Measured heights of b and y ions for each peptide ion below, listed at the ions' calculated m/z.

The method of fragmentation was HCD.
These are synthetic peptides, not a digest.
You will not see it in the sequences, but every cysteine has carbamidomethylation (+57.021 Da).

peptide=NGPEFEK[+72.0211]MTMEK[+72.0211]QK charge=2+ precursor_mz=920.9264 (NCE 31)
147.113 267 y1
172.072 55 b2
269.124 310 b3
275.171 267 y2
398.167 181 b4
475.287 647 y3
484.233 48 y7^2
503.221 186 b8^2
584.291 49 y8^2
604.330 522 y4
674.278 114 b6
722.347 12 y10^2
735.371 407 y5
786.868 28 y11^2
835.394 307 y12^2
836.418 999 y6
874.394 34 b7
967.459 974 y7
1167.575 702 y8
1296.617 738 y9
1366.565 23 b11
1443.686 366 y10
1572.728 121 y11
1669.781 17 y12

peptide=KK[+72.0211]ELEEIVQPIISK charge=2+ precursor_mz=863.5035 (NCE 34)
147.113 174 y1
234.145 570 y2
329.218 290 b2
347.229 471 y3
458.261 149 b3
460.313 42 y4
471.761 127 b7^2
521.295 129 b8^2
557.366 999 y5
571.345 118 b4
585.324 97 b9^2
633.851 80 b10^2
685.424 101 y6
690.393 22 b11^2
700.388 132 b5
784.493 149 y7
799.456 17 y13^2
829.430 402 b6
897.577 116 y8
942.514 610 b7
1026.619 172 y9
1041.583 512 b8
1155.662 169 y10
1169.641 762 b9
1266.694 263 b10
1268.746 156 y11
1379.778 192 b11
1397.789 226 y12
1492.862 62 b12
1579.894 15 b13
1597.905 89 y13

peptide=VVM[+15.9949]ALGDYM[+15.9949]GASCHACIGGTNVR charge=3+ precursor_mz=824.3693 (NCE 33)
175.119 470 y1
199.144 367 b2
346.180 999 b3
417.217 443 b4
546.299 145 y5
603.321 753 y6
716.405 181 y7
942.893 370 y17^2

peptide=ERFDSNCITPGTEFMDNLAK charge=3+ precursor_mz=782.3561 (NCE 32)
147.113 842 y1
218.150 138 y2
286.151 166 b2
331.234 38 y3
375.164 298 b6^2
433.219 19 b3
445.277 299 y4
455.180 225 b7^2
484.231 12 y8^2
511.722 148 b8^2
548.246 245 b4
560.304 106 y5
562.245 453 b9^2
611.792 381 y11^2
635.278 135 b5
639.283 44 b11^2
662.316 55 y12^2
691.344 296 y6
749.321 712 b6
838.413 331 y7
909.352 935 b7
1022.436 388 b8
1068.503 186 y9
1108.509 13 y19^2
1123.484 503 b9
1125.525 320 y10
1222.577 999 y11
1323.625 140 y12

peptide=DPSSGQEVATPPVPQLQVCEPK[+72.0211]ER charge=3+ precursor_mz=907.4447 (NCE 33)
175.119 999 y1
213.087 89 b2
300.119 69 b3
304.162 105 y2
601.330 310 y4
701.274 129 b7
730.373 55 y5
800.342 150 b8
871.379 87 b9
972.427 346 b10
1139.081 76 y19^2
1265.601 95 b13

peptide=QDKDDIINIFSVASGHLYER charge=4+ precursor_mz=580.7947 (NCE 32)
175.119 217 y1
234.116 48 y3^2
304.162 96 y2
359.188 21 y5^2
414.709 43 b7^2
466.733 183 y8^2
467.225 435 y3
471.730 41 b8^2
516.267 406 y9^2
528.272 16 b9^2
559.783 199 y10^2
580.309 999 y4
602.242 34 b5
633.317 138 y11^2
689.859 59 y12^2
694.856 101 b12^2
715.326 200 b6
717.368 51 y5
746.881 114 y13^2
774.389 171 y6
828.410 148 b7
861.421 532 y7
932.458 463 y8
942.453 190 b8
1031.527 103 y9
1118.559 109 y10
1265.627 52 y11

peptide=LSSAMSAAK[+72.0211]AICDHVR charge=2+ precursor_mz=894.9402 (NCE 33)
175.119 557 y1
201.123 212 b2
274.187 95 y2
288.155 160 b3
411.246 999 y3
526.273 165 y4

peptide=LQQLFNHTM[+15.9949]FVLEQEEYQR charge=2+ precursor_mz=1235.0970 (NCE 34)
175.119 999 y1
242.150 394 b2
370.208 303 b3
466.241 144 y3
852.385 288 y6
981.427 266 y7
1094.511 223 y8
1588.731 520 y12

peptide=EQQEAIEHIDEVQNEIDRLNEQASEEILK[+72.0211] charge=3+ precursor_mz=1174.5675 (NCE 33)
110.071 129 y1^2
223.155 148 y3^2
258.108 999 b2
386.167 254 b3
515.210 300 b4
586.247 502 b5
699.331 307 b6
965.432 297 b8
1078.516 210 b9
1193.543 216 b10
1202.572 271 b20^2
1222.593 376 y20^2
1279.135 327 y21^2
1322.586 268 b11
1347.664 368 y22^2
1412.186 341 y23^2
1421.654 170 b12

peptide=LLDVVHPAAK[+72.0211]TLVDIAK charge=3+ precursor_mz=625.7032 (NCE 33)
147.113 154 y1
218.150 205 y2
227.175 235 b2
331.234 149 y3
339.203 6 b6^2
342.202 125 b3
441.271 23 b4
446.261 131 y4
480.292 7 y8^2
515.811 8 y9^2
540.339 8 b5
545.329 93 y5
599.856 169 y11^2
609.348 10 b11^2
658.413 83 y6
668.385 222 y12^2
677.398 30 b6
717.919 27 y13^2
759.461 130 y7
767.454 75 y14^2
824.967 467 y15^2
881.509 162 y16^2
916.525 14 b9
959.577 50 y8
1030.614 95 y9
1101.651 103 y10
1116.641 10 b10
1198.704 999 y11
1217.689 22 b11
1335.763 77 y12
1434.832 12 y13
1544.868 15 b14